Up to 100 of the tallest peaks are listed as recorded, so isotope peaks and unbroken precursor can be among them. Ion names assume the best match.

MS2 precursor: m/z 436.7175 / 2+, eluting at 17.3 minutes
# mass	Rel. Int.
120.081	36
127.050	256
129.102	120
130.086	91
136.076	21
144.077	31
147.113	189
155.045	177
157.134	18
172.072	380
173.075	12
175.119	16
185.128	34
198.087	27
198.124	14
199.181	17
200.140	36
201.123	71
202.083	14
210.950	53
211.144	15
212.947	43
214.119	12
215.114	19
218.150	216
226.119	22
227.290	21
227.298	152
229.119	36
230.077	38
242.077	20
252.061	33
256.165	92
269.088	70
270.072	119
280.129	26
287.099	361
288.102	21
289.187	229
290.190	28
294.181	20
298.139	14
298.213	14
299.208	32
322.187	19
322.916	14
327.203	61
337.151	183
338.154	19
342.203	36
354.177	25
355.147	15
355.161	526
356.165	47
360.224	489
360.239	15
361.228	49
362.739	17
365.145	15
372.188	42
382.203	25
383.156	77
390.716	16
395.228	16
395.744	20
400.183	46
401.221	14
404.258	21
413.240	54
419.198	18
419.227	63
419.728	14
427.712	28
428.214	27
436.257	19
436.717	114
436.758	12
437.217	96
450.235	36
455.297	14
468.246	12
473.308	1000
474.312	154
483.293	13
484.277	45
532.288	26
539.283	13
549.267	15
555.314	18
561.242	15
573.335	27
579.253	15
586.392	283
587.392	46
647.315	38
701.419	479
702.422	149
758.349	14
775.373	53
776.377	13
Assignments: y1+ 147.11, y1-H2O+ 129.10, parent++ 436.72, parent++ iso1 437.22, y1-NH3+ 130.09, y6+ 775.37, y5+ 647.32, imm F 120.08, parent-H2O++ 427.71, parent-H2O++ iso1 428.21, y4+ 532.29, b2+ 226.12, y2+ 294.18, y3+ 395.23, b5-H2O+ 561.24, b5+ 579.25, b6-NH3++ 355.15, a2+ 198.12, y6-NH3+ 758.35, y6+ iso1 776.38
What it could be:
#1 PQDHTFK: 90%
Chemical formula: C39H57N11O12
Precursor mass error: +1.9 ppm
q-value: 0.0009
From protein: MAM domain-containing protein 2 (MAMDC2, Q7Z304)
Residues: 205-211
Specificity: one end was not made by the enzyme

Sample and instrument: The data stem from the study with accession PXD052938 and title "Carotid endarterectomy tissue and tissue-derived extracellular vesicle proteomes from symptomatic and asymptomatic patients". Species sampled: Homo sapiens. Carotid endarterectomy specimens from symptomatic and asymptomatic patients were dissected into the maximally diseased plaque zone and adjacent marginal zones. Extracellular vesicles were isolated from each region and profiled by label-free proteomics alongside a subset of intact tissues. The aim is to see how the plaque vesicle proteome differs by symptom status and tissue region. Digestion enzyme: trypsin. Acquired on Orbitrap Exploris 480 with HCD.